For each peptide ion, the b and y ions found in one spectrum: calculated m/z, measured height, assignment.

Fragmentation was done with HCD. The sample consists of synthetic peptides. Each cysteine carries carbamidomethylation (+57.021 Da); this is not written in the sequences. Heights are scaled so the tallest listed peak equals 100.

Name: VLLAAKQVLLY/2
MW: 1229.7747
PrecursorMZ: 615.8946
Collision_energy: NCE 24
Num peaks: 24
182.08 61 y1
213.16 65 b2
295.17 100 y2
326.24 28 b3
362.74 5 b7^2
397.28 13 b4
408.25 11 y3
412.27 33 b8^2
468.32 14 b5
468.82 94 b9^2
507.32 1 y4
509.82 16 y9^2
525.36 53 b10^2
566.36 2 y10^2
596.41 3 b6
635.38 1 y5
724.47 23 b7
763.47 8 y6
823.54 34 b8
834.51 15 y7
905.55 22 y8
936.62 94 b9
1018.63 28 y9
1049.71 28 b10

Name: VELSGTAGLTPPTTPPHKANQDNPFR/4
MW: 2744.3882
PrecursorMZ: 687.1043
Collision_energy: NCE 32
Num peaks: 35
175.12 10 y1
229.12 41 b2
342.20 7 b3
419.24 4 y3
429.23 4 b4
474.24 4 y12^3
507.92 1 y13^3
533.28 19 y4
545.28 9 y9^2
573.96 10 y15^3
587.30 3 b6
606.31 100 y16^3
613.80 6 y10^2
639.99 2 y17^3
648.31 6 y5
658.34 4 b7
662.33 9 y11^2
710.86 50 y12^2
715.36 12 b8
761.38 14 y13^2
776.37 4 y6
811.91 5 y14^2
828.45 5 b9
860.43 46 y15^2
890.41 7 y7
908.96 82 y16^2
929.49 2 b10
959.48 11 y17^2
961.45 11 y8
1044.53 5 y19^2
1089.54 4 y9
1226.60 2 y10
1323.66 2 y11
1323.67 2 y25^2
1420.71 6 y12

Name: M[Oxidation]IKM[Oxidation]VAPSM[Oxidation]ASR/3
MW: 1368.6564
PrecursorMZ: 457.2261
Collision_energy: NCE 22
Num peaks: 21
175.12 1 y1
261.13 1 b2
262.15 1 y2
268.63 2 b4^2
318.17 16 b5^2
332.66 43 y6^2
353.68 22 b6^2
368.18 3 y7^2
389.22 1 b3
402.21 1 b7^2
445.73 1 b8^2
480.22 3 y4
519.25 1 b9^2
536.26 7 b4
555.28 2 y10^2
567.26 6 y5
611.82 1 y11^2
635.33 35 b5
664.31 100 y6
706.36 16 b6
735.35 1 y7

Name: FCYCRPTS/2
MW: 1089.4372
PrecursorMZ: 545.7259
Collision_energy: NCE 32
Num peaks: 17
106.05 1 y1
207.10 1 y2
304.15 7 y3
308.11 24 b2
310.64 1 y5^2
392.18 1 y6^2
394.15 2 b5^2
442.68 1 b6^2
460.25 11 y4
471.17 1 b3
472.19 8 y7^2
493.20 1 b7^2
620.28 38 y5
631.20 1 b4
783.35 100 y6
787.30 3 b5
943.38 27 y7

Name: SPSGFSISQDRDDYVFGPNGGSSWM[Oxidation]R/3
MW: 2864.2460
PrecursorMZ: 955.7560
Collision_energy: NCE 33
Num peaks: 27
175.12 39 y1
185.09 82 b2
272.12 17 b3
329.15 39 b4
476.21 32 b5
504.22 43 y9^2
508.23 12 y3
532.73 16 y10^2
682.30 14 y5
696.80 34 b13^2
739.32 16 y6
778.34 25 b14^2
796.34 58 y7
910.38 40 y8
930.41 28 y16^2
1007.44 59 y9
1063.97 80 b20^2
1064.46 100 y10
1095.47 46 y19^2
1195.53 34 y21^2
1211.53 36 y11
1297.57 19 y23^2
1310.59 17 y12
1341.09 21 y24^2
1392.60 19 b13
1555.67 14 b14
1654.73 19 b15

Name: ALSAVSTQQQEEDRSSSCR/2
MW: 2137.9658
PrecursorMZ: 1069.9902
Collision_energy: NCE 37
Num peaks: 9
175.12 38 y1
185.13 58 b2
272.16 76 b3
343.20 50 b4
442.27 32 b5
509.21 39 y4
596.25 100 y5
752.35 40 y6
849.36 36 y14^2

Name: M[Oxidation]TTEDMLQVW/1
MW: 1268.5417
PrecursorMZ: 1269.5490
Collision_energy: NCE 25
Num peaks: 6
479.18 8 b4
594.21 25 b5
725.25 32 b6
838.33 50 b7
966.39 74 b8
1065.46 100 b9

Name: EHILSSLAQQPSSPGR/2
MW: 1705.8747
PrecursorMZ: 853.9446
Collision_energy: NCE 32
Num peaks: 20
175.12 4 y1
267.11 100 b2
329.19 20 y3
380.19 84 b3
493.28 15 b4
580.31 4 b5
600.31 50 y6
728.37 15 y7
780.43 3 b7
789.42 3 y15^2
851.46 4 b8
856.43 20 y8
927.46 38 y9
979.52 3 b9
1040.55 16 y10
1107.58 3 b10
1127.58 41 y11
1214.61 71 y12
1327.70 79 y13
1440.78 37 y14

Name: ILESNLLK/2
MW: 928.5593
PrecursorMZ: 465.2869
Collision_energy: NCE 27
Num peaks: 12
147.11 7 y1
227.18 27 b2
260.20 4 y2
356.22 2 b3
373.28 1 y3
408.74 3 y7^2
487.32 1 y4
557.29 4 b5
574.36 14 y5
670.38 2 b6
703.40 100 y6
816.48 52 y7

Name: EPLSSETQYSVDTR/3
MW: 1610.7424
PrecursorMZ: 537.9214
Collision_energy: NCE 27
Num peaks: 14
175.12 6 y1
245.63 5 y4^2
276.17 16 y2
289.15 8 y5^2
370.68 8 y6^2
391.19 50 y3
490.26 57 y4
514.25 10 b5
577.29 100 y5
643.29 14 b6
740.36 75 y6
744.34 15 b7
868.42 5 y7
872.40 27 b8

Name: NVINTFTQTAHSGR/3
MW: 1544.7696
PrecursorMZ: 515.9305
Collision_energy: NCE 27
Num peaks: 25
175.12 2 y1
214.12 46 b2
228.62 1 y4^2
232.14 3 y2
314.66 1 y6^2
319.17 8 y3
327.20 10 b3
378.69 2 y7^2
429.21 8 y8^2
456.23 10 y4
502.75 15 y9^2
527.27 8 y5
542.29 1 b5
553.27 24 y10^2
610.29 59 y11^2
628.32 13 y6
657.83 18 b12^2
666.84 100 y12^2
689.36 1 b6
716.37 3 y13^2
756.37 8 y7
857.42 16 y8
918.47 1 b8
1004.49 8 y9
1105.54 4 y10

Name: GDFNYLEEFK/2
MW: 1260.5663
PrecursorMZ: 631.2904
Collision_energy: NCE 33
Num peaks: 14
147.11 28 y1
173.06 17 b2
294.18 79 y2
320.12 11 b3
414.71 1 y6^2
423.22 34 y3
434.17 7 b4
552.27 75 y4
597.23 10 b5
665.35 100 y5
710.31 2 b6
828.41 97 y6
942.46 64 y7
1089.53 15 y8

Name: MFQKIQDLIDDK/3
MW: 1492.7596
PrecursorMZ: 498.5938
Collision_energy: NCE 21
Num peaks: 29
147.11 3 y1
262.14 18 y2
279.12 16 b2
302.17 1 y5^2
324.68 1 b5^2
377.17 4 y3
388.71 2 b6^2
407.17 3 b3
423.71 1 y7^2
446.22 4 b7^2
480.26 1 y8^2
490.25 8 y4
502.77 4 b8^2
535.27 1 b4
544.30 11 y9^2
559.31 1 b9^2
603.33 4 y5
608.33 61 y10^2
616.82 8 b10^2
648.35 2 b5
674.33 1 b11^2
681.87 100 y11^2
718.36 7 y6
776.41 1 b6
846.42 2 y7
891.44 3 b7
959.50 3 y8
1004.52 1 b8
1087.60 2 y9